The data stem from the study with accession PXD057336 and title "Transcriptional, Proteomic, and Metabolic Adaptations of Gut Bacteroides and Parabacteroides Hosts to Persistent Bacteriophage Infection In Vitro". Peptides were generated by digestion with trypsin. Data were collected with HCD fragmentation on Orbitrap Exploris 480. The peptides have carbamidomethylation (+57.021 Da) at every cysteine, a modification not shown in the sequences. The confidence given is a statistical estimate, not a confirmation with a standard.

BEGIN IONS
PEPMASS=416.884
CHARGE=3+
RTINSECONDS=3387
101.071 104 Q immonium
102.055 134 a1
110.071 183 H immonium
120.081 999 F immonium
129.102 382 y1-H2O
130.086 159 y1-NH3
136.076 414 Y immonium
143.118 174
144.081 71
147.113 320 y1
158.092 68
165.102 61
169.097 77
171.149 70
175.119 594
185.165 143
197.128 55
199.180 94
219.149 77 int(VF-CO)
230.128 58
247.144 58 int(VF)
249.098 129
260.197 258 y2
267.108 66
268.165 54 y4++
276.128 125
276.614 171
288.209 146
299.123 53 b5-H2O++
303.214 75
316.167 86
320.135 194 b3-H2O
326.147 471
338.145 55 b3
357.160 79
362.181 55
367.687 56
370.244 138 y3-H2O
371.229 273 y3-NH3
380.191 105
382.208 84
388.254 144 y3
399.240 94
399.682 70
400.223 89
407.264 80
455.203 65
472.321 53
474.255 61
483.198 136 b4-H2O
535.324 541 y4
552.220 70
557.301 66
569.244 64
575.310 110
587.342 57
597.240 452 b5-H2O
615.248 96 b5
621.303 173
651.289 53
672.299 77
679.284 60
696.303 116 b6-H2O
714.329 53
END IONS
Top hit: EAHYNVFQLK, 95%
Modifications: none; Molecular formula: C58H85N15O16; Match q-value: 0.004